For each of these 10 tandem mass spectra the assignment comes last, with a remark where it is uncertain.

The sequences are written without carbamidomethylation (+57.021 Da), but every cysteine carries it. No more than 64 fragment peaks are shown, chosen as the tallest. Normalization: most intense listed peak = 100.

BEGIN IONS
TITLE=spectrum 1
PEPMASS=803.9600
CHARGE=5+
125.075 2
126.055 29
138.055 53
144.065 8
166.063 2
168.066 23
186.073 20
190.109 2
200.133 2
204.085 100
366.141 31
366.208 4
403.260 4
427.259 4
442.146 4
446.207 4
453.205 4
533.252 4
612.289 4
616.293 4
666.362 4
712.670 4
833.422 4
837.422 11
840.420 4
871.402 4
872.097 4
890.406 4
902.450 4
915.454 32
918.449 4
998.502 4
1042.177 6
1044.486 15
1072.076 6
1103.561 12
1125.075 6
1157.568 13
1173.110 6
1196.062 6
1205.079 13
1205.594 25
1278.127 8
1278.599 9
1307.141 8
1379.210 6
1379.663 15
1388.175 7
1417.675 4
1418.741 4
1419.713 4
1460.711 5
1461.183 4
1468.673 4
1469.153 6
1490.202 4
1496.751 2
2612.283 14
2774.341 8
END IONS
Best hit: KKN(HexNAc5Hex4Fuc1)TSTELM(ox)IEPERPSSDK [90%]
Ions assigned:
mz,ion
533.252,y5+
1044.486,y9+
1157.568,y10+
1417.675,y12+
837.422,b14++
138.055,ox HexNAc fragment
144.065,ox HexNAc fragment
168.066,ox HexNAc-2H2O
186.073,ox HexNAc-H2O
204.085,ox HexNAc
1205.079,Y1++
1379.663,Y2+Fuc++
1468.673,Y4++

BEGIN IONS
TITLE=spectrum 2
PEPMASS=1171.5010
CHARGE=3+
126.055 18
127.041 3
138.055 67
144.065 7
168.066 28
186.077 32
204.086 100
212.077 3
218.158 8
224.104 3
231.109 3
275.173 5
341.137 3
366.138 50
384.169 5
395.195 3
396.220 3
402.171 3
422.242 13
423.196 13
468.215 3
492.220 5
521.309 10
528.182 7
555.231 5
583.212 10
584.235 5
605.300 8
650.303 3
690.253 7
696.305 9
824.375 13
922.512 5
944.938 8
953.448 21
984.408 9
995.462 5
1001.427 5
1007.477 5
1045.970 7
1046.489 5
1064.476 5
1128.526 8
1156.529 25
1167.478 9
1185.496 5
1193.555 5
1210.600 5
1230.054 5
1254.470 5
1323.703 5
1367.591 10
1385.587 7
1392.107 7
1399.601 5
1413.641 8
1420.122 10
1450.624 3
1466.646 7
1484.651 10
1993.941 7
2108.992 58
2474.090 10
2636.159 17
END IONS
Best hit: DGIHCLQCNSSLVFGAK, glycosylated (about 1607 Da of glycan, composition uncertain) [90%]
Ions assigned:
mz,ion
275.173,y3+
422.242,y4+
521.309,y5+
922.512,y9+
1210.600,y11+
423.196,b4+
696.305,b6+
824.375,b7+
984.408,b8+
1185.496,b10+
1385.587,b12+
1484.651,b13+
396.220,y8-NH3++
1193.555,y11-NH3+
1167.478,b10-H2O+
584.235,b10-H2O++
1367.591,b12-H2O+
1466.646,b13-H2O+
138.055,ox HexNAc fragment
144.065,ox HexNAc fragment
168.066,ox HexNAc-2H2O
186.077,ox HexNAc-H2O
204.086,ox HexNAc
366.138,ox HexHexNAc
528.182,ox Hex2HexNAc
953.448,Y0++
1156.529,Y2++
1399.601,Y5++
2108.992,Y1+
2474.090,Y3+
2636.159,Y4+

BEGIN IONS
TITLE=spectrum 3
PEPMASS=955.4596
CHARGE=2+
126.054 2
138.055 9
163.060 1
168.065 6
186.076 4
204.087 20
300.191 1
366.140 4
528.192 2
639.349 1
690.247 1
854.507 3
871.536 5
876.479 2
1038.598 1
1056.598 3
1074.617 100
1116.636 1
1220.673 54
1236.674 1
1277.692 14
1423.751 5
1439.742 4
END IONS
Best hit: not identified

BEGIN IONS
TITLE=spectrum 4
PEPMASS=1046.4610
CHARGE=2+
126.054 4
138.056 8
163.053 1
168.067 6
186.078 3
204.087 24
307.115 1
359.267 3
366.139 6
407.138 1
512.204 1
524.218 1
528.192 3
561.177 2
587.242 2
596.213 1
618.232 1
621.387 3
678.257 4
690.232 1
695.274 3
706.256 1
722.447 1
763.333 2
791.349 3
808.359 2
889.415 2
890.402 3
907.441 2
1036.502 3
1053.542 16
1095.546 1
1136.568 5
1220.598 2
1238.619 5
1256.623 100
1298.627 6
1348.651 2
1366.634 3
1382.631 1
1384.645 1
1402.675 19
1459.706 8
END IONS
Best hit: GN(HexNAc2Hex3Fuc1)CTYVLVK [90%]
Ions assigned:
mz,ion
359.267,y3+
621.387,y5+
722.447,y6+
596.213,b5+
695.274,b6+
808.359,b7+
907.441,b8+
678.257,b6-NH3+
791.349,b7-NH3+
889.415,b8-H2O+
890.402,b8-NH3+
138.056,ox HexNAc fragment
168.067,ox HexNAc-2H2O
186.078,ox HexNAc-H2O
204.087,ox HexNAc
366.139,ox HexHexNAc
512.204,ox HexHexNAcFuc
528.192,ox Hex2HexNAc
1053.542,Y0+
1256.623,Y1+
1402.675,Y1+Fuc+
1459.706,Y2+
524.218,internal CTYV

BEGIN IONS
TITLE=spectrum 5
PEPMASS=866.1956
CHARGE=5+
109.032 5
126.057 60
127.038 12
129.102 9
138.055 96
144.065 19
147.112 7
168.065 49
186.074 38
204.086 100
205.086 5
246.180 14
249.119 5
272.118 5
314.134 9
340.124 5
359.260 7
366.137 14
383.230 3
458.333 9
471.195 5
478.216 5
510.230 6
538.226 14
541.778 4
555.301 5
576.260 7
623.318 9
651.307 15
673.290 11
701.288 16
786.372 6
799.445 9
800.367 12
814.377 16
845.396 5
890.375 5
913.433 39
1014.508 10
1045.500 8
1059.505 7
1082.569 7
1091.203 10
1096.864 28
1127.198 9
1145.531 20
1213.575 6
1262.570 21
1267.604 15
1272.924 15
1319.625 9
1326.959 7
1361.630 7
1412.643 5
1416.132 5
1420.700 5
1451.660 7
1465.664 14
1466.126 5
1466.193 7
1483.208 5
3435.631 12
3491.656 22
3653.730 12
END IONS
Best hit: IPDTSHYVSFDGSYHAVRGN(HexNAc3Hex3Fuc1)CTYVLVK [90%]
Ions assigned:
mz,ion
147.112,y1+
246.180,y2+
359.260,y3+
458.333,y4+
651.307,b6+
814.377,b7+
913.433,b8+
1262.570,b11+
1045.500,b19++
129.102,y1-H2O+
786.372,a7+
138.055,ox HexNAc fragment
144.065,ox HexNAc fragment
168.065,ox HexNAc-2H2O
186.074,ox HexNAc-H2O
204.086,ox HexNAc
366.137,ox HexHexNAc
1096.864,Y1+++
1145.531,Y1+Fuc+++
3491.656,Y2+
3653.730,Y3+
314.134,internal PDT
538.226,internal PDTSH
701.288,internal PDTSHY

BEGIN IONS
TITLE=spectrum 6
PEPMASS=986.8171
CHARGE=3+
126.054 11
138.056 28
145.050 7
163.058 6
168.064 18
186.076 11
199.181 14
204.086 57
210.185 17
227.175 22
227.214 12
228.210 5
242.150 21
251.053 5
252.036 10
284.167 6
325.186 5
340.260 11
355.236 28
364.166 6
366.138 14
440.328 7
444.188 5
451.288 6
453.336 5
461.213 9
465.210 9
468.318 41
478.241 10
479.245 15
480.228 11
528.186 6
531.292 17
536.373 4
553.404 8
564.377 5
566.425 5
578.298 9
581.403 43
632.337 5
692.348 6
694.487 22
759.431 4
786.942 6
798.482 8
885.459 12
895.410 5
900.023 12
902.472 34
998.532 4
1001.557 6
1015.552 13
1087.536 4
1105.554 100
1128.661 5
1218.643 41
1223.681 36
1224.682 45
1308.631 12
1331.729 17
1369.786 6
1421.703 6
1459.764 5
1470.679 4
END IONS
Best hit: IILQILPLNLTCGK, glycosylated (about 1362 Da of glycan, composition uncertain) [90%]
Ions assigned:
mz,ion
364.166,y3+
465.210,y4+
578.298,y5+
692.348,y6+
902.472,y8+
1015.552,y9+
1128.661,y10+
1369.786,y12+
227.175,b2+
340.260,b3+
468.318,b4+
581.403,b5+
694.487,b6+
885.459,y8-NH3+
998.532,y9-NH3+
451.288,b4-NH3+
564.377,b5-NH3+
199.181,a2+
553.404,a5+
138.056,ox HexNAc fragment
168.064,ox HexNAc-2H2O
186.076,ox HexNAc-H2O
204.086,ox HexNAc
366.138,ox HexHexNAc
528.186,ox Hex2HexNAc
798.482,Y0++
900.023,Y1++
1001.557,Y2++
242.150,internal LQ
325.186,internal PLN
355.236,internal ILQ

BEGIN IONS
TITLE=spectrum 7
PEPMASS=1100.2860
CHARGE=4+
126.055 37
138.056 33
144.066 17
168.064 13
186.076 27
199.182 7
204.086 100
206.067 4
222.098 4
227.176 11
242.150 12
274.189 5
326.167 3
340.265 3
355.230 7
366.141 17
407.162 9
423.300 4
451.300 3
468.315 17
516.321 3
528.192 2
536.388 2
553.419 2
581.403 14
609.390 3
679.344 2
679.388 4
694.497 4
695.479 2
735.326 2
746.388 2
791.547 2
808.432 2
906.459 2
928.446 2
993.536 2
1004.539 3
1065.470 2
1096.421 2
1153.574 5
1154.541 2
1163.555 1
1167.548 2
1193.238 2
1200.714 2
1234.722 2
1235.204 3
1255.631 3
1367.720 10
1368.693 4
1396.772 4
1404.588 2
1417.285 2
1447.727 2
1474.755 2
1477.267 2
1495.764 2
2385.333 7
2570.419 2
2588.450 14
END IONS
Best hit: IILQILPLNLTCGKEYLEVR, glycosylated (about 2013 Da of glycan, composition uncertain) [90%]
Ions assigned:
mz,ion
274.189,y2+
516.321,y4+
679.388,y5+
808.432,y6+
993.536,y8+
1153.574,y9+
1367.720,y11+
227.176,b2+
340.265,b3+
468.315,b4+
581.403,b5+
694.497,b6+
791.547,b7+
451.300,b4-NH3+
199.182,a2+
138.056,ox HexNAc fragment
144.066,ox HexNAc fragment
168.064,ox HexNAc-2H2O
186.076,ox HexNAc-H2O
204.086,ox HexNAc
366.141,ox HexHexNAc
528.192,ox Hex2HexNAc
1477.267,Y3++
2385.333,Y0+
2588.450,Y1+

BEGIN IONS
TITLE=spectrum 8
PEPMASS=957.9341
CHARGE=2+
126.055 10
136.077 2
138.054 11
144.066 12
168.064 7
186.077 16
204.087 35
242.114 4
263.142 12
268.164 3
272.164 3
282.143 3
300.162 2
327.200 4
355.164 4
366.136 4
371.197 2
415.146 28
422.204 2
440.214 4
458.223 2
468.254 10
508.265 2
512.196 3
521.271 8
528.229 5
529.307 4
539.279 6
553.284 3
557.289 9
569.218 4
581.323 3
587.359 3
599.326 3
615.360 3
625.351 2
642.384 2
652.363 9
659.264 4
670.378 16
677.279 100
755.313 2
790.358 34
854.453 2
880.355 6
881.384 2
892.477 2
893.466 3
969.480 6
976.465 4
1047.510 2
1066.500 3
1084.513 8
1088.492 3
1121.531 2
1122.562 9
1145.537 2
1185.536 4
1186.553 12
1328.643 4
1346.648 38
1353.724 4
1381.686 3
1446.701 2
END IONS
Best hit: EGLASVLPSDDPF with O-linked sugar of composition HexNAc2Hex1 (+568.212 Da) (unlocalised) [90%]
Ions assigned:
mz,ion
263.142,y2+
677.279,y6+
790.358,y7+
976.465,y9+
1047.510,y10+
371.197,b4+
458.223,b5+
557.289,b6+
670.378,b7+
854.453,b9+
969.480,b10+
1084.513,b11+
659.264,y6-H2O+
282.143,b3-H2O+
440.214,b5-H2O+
539.279,b6-H2O+
652.363,b7-H2O+
1066.500,b11-H2O+
272.164,a3+
642.384,a7+
138.054,ox HexNAc fragment
144.066,ox HexNAc fragment
168.064,ox HexNAc-2H2O
186.077,ox HexNAc-H2O
204.087,ox HexNAc
366.136,ox HexHexNAc
1346.648,Y0+
415.146,internal PSDD
512.196,internal PSDDP

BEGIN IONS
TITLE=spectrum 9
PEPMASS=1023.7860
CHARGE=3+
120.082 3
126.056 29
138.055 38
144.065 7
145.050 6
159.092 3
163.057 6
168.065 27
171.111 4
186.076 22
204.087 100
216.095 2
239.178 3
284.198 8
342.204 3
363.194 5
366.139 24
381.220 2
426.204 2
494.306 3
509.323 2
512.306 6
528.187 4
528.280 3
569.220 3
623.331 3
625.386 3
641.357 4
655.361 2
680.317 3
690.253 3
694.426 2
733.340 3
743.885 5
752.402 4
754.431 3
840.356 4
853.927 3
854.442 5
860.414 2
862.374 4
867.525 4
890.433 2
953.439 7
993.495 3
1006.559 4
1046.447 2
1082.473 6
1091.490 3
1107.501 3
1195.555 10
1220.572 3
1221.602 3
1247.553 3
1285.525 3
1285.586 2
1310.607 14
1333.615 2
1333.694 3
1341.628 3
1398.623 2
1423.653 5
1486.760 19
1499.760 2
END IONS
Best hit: VALIDLELCNSTR plus an N-glycan near 1566 Da; its composition is open [90%]
Ions assigned:
mz,ion
363.194,y3+
1107.501,y9+
1220.572,y10+
1333.694,y11+
171.111,b2+
284.198,b3+
512.306,b5+
625.386,b6+
754.431,b7+
867.525,b8+
733.340,y6-NH3+
862.374,y7-NH3+
494.306,b5-H2O+
138.055,ox HexNAc fragment
144.065,ox HexNAc fragment
168.065,ox HexNAc-2H2O
186.076,ox HexNAc-H2O
204.087,ox HexNAc
366.139,ox HexHexNAc
528.187,ox Hex2HexNAc
752.402,Y0++
853.927,Y1++

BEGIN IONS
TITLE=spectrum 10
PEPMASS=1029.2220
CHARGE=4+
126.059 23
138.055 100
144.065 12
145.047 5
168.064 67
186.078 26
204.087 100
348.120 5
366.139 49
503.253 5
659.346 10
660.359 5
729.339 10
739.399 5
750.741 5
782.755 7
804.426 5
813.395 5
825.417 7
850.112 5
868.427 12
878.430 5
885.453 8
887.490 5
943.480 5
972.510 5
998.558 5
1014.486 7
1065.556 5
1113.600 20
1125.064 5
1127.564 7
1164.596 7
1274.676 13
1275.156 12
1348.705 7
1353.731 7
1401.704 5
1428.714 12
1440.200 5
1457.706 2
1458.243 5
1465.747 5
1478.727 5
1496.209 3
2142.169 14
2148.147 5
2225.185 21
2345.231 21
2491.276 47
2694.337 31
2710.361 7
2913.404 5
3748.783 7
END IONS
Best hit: KKN(HexNAc5Hex5Fuc1)TSTELIIEPERPSSGR [90%]
Ions assigned:
mz,ion
503.253,y5+
659.346,y6+
885.453,y8+
1014.486,y9+
1127.564,y10+
1353.731,y12+
943.480,y17++
660.359,b6+
868.427,y8-NH3+
1465.747,y13-NH3+
998.558,b9-NH3+
138.055,ox HexNAc fragment
144.065,ox HexNAc fragment
168.064,ox HexNAc-2H2O
186.078,ox HexNAc-H2O
204.087,ox HexNAc
366.139,ox HexHexNAc
850.112,Y2+++
2142.169,Y0+
2345.231,Y1+
2491.276,Y1+Fuc+
2694.337,Y2+Fuc+
2710.361,Y3+

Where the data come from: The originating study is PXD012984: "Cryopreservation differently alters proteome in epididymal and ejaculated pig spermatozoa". The specimen is from Sus scrofa domesticus. Sperm pellets extracted in urea/thiourea/CHAPS buffer, cleaned by 1D SDS-PAGE, in-gel trypsin digestion; nanoLC C18 180 min gradient on TripleTOF 5600, data-dependent acquisition for the spectral library and SWATH for quantification. Sample conditions: material: spermatozoa. The digestion used trypsin. Run on TripleTOF 5600.